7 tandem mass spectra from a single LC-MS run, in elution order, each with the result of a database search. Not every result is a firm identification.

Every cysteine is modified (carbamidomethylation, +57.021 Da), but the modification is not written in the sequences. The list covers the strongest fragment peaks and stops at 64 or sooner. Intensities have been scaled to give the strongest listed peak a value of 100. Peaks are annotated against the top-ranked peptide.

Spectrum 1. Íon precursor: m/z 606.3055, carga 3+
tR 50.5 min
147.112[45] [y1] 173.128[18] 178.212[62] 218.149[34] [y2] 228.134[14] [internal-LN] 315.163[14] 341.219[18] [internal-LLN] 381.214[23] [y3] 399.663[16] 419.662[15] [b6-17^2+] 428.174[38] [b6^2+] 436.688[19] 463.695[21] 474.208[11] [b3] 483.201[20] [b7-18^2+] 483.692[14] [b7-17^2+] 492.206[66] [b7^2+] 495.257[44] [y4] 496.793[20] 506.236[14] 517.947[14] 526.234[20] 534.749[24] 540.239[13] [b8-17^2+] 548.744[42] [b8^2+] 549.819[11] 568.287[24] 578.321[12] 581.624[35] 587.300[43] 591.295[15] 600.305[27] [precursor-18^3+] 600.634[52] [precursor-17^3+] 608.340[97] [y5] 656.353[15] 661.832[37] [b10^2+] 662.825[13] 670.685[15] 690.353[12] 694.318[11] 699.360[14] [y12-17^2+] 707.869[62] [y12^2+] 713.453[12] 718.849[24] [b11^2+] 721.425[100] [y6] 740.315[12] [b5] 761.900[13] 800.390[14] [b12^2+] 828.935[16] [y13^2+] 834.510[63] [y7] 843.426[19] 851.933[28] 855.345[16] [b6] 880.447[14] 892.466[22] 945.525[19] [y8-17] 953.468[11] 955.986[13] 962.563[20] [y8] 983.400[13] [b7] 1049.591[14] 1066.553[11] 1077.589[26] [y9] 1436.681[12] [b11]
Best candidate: CK[GG]AEHDQLLLNYAK 99%

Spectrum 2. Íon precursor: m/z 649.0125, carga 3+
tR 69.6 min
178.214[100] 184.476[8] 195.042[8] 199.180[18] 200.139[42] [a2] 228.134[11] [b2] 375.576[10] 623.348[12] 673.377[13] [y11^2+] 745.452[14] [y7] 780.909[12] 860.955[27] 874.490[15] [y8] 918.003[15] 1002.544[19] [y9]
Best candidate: NLSDVATK[GG]QEGLESVLK 90%

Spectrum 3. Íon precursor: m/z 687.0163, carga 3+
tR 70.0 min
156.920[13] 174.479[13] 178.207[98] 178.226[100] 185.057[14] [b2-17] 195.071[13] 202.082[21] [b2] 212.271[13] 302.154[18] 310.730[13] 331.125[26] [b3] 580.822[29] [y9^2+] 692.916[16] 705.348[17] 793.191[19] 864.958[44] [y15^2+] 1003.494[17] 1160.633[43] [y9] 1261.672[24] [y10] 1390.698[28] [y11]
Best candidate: NSEPAGLETPEAK[GG]VLFDK 65% / NSEPAGLETPEAKVLFDK[GG] 25%
The doubt is over which residue is modified.

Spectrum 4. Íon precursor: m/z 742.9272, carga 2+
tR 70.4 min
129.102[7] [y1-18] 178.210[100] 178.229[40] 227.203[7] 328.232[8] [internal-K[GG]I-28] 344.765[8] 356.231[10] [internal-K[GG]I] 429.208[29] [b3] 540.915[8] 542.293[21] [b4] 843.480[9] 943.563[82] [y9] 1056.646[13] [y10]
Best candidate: DAK[GG]IPVSGPFLVK 60%

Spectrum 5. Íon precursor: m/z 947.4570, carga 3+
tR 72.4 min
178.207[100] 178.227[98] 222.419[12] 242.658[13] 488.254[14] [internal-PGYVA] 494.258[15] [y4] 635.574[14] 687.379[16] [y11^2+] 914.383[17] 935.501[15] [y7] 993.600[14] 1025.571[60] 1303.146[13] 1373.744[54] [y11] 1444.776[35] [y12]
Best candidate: GDVMSTACGTPGYVAPEVLAQK[GG]PYSK 55%

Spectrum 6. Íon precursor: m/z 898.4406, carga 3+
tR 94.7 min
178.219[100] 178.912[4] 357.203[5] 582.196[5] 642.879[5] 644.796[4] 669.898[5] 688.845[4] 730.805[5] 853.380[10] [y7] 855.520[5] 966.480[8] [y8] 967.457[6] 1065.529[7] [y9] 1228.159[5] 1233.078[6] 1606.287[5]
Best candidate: MMETFQQLITYK[GG]VISNEFNSR 60%

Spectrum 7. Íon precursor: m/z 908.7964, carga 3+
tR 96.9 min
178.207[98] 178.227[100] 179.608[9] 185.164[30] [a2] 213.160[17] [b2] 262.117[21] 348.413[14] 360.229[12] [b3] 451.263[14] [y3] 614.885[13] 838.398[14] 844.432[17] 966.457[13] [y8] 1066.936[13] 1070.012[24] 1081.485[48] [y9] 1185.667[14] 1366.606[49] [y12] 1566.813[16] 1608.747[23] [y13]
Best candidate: VLFNITLDSIK[GG]GEVDEEDAALYR 90%

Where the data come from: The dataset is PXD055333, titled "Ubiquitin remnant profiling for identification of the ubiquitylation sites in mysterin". Sample from Homo sapiens. The sample: strain: HEK293T; material: cells; genotype: mysterin ATPase mutant (K2426A/K2775A) overexpression; extract: K-ε-GG ubiquitin remnant peptide enrichment. Digestion of the proteins employed trypsin. Tandem mass spectra were obtained on Orbitrap Fusion Lumos by means of HCD fragmentation.